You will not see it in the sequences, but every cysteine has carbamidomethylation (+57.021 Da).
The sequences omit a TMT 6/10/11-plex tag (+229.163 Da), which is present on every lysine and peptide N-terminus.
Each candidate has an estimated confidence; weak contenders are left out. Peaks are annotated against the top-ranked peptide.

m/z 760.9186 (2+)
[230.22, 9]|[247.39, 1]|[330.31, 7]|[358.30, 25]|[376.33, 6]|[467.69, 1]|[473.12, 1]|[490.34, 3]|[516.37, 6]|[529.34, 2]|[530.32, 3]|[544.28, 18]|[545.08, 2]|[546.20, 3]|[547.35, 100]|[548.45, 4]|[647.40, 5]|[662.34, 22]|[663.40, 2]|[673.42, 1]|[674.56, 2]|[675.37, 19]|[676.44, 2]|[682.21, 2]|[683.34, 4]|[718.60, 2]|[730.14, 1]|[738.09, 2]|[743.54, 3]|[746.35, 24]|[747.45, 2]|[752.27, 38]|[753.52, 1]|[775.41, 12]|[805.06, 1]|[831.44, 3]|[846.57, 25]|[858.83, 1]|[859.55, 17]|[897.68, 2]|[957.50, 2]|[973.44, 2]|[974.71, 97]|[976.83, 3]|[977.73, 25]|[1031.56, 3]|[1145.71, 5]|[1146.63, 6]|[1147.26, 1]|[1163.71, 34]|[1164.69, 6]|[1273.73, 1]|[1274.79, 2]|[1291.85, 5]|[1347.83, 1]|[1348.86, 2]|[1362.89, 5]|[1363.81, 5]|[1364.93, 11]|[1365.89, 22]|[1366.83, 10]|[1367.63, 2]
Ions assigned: {"376.33": "y1", "490.34": "y2", "547.35": "y3", "662.34": "y4", "775.41": "y5", "846.57": "y6", "977.73": "y7", "1163.71": "y8", "358.30": "b1", "544.28": "b2", "675.37": "b3", "746.35": "b4", "859.55": "b5", "974.71": "b6", "1031.56": "b7", "529.34": "y3-H2O", "530.32": "y3-NH3", "1146.63": "y8-NH3", "330.31": "a1", "516.37": "a2", "647.40": "a3", "831.44": "a5", "752.27": "precursor-H2O 2+", "548.45": "y3 isotope", "663.40": "y4 isotope", "676.44": "b3 isotope", "747.45": "b4 isotope", "1164.69": "y8 isotope"}
Proposed peptide: QWMAIDGNK - near certain, 99%
Mods: only the fixed ones
Elemental formula: C62[13C]8H111N15[15N]2O18S
Monoisotopic mass: 1519.8223 Da
Matched intensity: 81%
Cleavages seen: 8 of 8
Protein: Pyruvate:ferredoxin oxidoreductase (PAPYR_12211, A0ABQ8U3W5)
Protein's organism: Paratrimastix pyriformis
Precursor neutral mass: 1519.823 Da
Residues the ladder does not order: none

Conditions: Taxonomy: Paratrimastix pyriformis. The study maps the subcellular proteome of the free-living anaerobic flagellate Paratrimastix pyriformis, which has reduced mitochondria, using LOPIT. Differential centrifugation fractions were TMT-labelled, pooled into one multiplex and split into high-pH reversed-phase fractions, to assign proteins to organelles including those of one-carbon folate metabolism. Enzymatic digestion was performed using trypsin. Instrument used: Orbitrap Fusion. Fragmentation used: CID. Fragments were measured at unit resolution, so match them within 0.5 m/z.